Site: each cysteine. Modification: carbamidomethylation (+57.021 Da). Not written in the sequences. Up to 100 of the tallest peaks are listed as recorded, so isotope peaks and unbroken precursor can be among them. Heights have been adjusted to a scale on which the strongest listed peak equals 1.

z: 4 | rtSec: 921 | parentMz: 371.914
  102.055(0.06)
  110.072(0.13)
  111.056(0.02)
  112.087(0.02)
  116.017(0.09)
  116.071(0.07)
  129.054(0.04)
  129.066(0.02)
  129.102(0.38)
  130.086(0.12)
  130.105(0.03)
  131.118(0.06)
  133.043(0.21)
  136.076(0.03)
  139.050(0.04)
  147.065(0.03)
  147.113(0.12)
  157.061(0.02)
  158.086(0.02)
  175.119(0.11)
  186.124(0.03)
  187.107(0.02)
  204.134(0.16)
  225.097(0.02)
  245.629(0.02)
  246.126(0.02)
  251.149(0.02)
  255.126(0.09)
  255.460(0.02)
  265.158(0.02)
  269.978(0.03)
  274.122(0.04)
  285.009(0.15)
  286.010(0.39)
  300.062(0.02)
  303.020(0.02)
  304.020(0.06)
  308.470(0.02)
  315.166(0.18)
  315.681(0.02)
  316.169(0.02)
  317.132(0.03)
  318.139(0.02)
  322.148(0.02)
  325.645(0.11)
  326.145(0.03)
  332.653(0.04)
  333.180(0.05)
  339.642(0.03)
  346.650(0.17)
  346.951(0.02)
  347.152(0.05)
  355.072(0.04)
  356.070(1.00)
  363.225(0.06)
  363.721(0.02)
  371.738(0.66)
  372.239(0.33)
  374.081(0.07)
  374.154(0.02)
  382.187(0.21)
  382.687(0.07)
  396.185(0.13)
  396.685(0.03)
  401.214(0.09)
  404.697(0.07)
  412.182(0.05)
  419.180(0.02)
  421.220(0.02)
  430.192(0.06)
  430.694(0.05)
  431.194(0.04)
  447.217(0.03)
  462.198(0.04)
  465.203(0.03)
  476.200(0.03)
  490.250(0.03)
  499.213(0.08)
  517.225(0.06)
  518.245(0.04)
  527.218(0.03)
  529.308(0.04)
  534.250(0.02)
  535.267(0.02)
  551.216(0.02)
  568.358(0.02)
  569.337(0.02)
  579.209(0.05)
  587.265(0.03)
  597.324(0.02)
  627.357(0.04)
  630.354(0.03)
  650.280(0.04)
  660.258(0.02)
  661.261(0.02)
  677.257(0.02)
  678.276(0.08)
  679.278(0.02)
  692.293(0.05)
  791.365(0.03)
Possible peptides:
1. ICSHHGVCSNEGK 99%
Modified residues: only the fixed ones; Chemical formula: C58H93N21O21S2; Theoretical neutral mass: 1483.6296 Da; Intensity explained: 30%; From protein: Disintegrin and metalloproteinase domain-containing protein 11 (Adam11, Q9R1V4); Residues: 689-701
Peak labels: 102.055 immonium E | 110.072 immonium H | 129.102 y1-H2O+ | 130.086 y1-NH3+ | 130.105 y1-H2O+ M+1 | 133.043 immonium C(cam) | 147.113 y1+ | 158.086 y3-H2O++ | 186.124 y2-H2O+ | 187.107 y2-NH3+ | 204.134 y2+ | 246.126 a2+ | 274.122 b2+ | 315.166 y3-H2O+ | 316.169 y3-H2O+ M+1 | 318.139 b5++ | 333.180 y3+ | 346.650 b6++ | 347.152 b6++ M+1 | 396.185 b7++ | 396.685 b7++ M+1 | 419.180 internal SHHG | 430.192 y4-NH3+ | 447.217 y4+ | 476.200 b8++ | 517.225 y5-NH3+ | 534.250 y5+ | 677.257 y6-NH3+ | 692.293 b6+ | 791.365 b7+

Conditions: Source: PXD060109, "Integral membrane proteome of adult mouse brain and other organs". Organism of origin: Mus musculus. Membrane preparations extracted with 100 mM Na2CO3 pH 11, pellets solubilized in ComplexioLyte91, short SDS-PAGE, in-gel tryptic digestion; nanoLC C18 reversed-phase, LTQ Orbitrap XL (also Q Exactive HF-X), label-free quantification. Proteolysis was carried out with trypsin.